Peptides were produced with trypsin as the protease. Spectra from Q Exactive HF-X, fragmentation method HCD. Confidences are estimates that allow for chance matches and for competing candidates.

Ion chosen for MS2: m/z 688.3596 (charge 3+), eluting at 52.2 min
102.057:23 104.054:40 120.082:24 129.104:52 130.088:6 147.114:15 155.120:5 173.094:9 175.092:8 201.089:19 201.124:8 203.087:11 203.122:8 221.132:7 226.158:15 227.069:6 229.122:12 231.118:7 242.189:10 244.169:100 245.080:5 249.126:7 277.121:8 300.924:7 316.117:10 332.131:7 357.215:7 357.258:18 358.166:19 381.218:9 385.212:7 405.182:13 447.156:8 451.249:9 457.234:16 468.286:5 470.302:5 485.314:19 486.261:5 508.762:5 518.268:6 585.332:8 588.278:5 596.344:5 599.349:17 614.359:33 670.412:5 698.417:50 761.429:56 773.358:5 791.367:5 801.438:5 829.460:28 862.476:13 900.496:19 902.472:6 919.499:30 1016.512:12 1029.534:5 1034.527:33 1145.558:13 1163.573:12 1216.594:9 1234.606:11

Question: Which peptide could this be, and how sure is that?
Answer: LKDLEVMAEDGTFEQLPK, probability 99%

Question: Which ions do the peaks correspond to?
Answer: imm E = 102.057 | imm M = 104.054 | imm F = 120.082 | y1-H2O = 129.104 | y1-NH3 = 130.088 | y1 = 147.114 | AE-CO internal = 173.094 | MA-CO internal = 175.092 | AE internal = 201.089 | DL-CO internal = 201.124 | MA internal = 203.087 | VM-CO internal = 203.122 | TF-CO internal = 221.132 | y2-H2O = 226.158 | ED-H2O internal = 227.069 | DL internal = 229.122 | VM internal = 231.118 | b2 = 242.189 | y2 = 244.169 | ED internal = 245.080 | TF internal = 249.126 | FE internal = 277.121 | AED internal = 316.117 | MAE internal = 332.131 | b3 = 357.215 | DLE internal = 358.166 | y6^2 = 381.218 | FEQ internal = 405.182 | MAED internal = 447.156 | y8-H2O^2 = 451.249 | DLEV internal = 457.234 | y4-NH3 = 468.286 | b4 = 470.302 | y4 = 485.314 | KDLE internal = 486.261 | y9-H2O^2 = 508.762 | FEQL internal = 518.268 | y5-H2O = 596.344 | b5 = 599.349 | y5 = 614.359 | b6 = 698.417 | y6 = 761.429 | b7 = 829.460 | y7 = 862.476 | b8 = 900.496 | y8-NH3 = 902.472 | y8 = 919.499 | y9-H2O = 1016.512 | b9 = 1029.534 | y9 = 1034.527 | y10-H2O = 1145.558 | y10 = 1163.573 | y11-H2O = 1216.594 | y11 = 1234.606

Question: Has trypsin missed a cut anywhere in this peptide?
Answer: Total missed: 1 (after K2).

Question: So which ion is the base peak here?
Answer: Peak m/z 244.169 -> y2: the last 2 residues (PK), charge 1+.